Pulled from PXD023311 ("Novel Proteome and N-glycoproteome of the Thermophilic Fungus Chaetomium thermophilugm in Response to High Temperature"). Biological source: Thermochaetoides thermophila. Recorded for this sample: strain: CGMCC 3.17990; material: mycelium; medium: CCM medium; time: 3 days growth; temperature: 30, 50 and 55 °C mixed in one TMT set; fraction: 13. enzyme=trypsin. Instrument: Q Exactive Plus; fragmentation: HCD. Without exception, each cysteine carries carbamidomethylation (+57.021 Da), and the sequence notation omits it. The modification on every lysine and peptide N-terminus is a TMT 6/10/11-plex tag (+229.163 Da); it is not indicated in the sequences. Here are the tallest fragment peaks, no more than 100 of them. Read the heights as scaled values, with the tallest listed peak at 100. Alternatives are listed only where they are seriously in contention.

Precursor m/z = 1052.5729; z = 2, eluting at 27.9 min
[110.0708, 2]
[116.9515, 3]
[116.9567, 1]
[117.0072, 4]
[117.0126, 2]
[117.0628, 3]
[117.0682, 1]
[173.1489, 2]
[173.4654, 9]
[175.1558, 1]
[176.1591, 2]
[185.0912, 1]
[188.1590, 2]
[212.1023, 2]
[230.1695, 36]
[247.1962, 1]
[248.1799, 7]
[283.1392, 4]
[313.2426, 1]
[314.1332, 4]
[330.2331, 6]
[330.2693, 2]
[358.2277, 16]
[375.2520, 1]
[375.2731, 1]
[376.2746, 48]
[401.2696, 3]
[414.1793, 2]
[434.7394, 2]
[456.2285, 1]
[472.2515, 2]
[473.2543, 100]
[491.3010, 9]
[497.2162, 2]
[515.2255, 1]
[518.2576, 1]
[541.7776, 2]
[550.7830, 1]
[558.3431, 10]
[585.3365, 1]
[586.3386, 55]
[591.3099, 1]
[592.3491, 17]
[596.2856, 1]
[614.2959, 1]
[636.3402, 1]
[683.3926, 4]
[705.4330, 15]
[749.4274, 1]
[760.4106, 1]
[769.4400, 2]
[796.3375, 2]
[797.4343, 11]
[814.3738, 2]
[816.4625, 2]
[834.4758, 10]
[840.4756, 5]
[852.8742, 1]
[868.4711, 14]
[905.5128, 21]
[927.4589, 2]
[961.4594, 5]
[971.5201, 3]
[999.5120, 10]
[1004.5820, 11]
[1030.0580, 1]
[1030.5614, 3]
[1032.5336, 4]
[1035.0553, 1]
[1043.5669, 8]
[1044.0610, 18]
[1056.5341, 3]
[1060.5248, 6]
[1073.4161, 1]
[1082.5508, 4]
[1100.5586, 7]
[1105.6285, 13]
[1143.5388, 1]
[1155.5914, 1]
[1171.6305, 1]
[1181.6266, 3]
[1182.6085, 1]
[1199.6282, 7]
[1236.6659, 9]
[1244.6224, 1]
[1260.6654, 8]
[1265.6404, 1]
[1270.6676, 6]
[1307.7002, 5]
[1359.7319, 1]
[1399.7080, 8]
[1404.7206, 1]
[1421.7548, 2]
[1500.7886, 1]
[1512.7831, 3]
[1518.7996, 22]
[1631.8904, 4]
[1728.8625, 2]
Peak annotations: {"y1": 376.2746, "y2": 491.3010, "y3": 592.3491, "y4": 705.4330, "y5": 834.4758, "y6": 905.5128, "y7": 1004.5820, "y8": 1105.6285, "y9": 1236.6659, "y10": 1307.7002, "y11": 1421.7548, "y12": 1518.7996, "y13": 1631.8904, "b1": 358.2277, "b2": 473.2543, "b3": 586.3386, "b4": 683.3926, "b5": 797.4343, "b6": 868.4711, "b7": 999.5120, "b8": 1100.5586, "b9": 1199.6282, "b10": 1270.6676, "b11": 1399.7080, "b12": 1512.7831, "b14": 1728.8625, "y11-NH3": 1404.7206, "y12-H2O": 1500.7886, "b2-NH3": 456.2285, "b8-H2O": 1082.5508, "b9-H2O": 1181.6266, "b9-NH3": 1182.6085, "a1": 330.2331, "a3": 558.3431, "a5": 769.4400, "a6": 840.4756, "a7": 971.5201, "a9": 1171.6305, "precursor-H2O++": 1043.5669, "precursor-NH3++": 1044.0610, "internal PN": 212.1023, "internal PNA": 283.1392, "internal PNAM": 414.1793, "internal PNAMT": 515.2255, "internal PNAMTV": 614.2959, "tag ion": 230.1695}
Suggested sequence: QDLPNAMTVAEITDK - 99%
Modifications: only the fixed ones
Theoretical neutral mass: 2103.1288 Da
Share of listed intensity explained: 82%
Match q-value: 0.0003
Species: Chaetomium thermophilum
Residues whose order the peaks leave open: none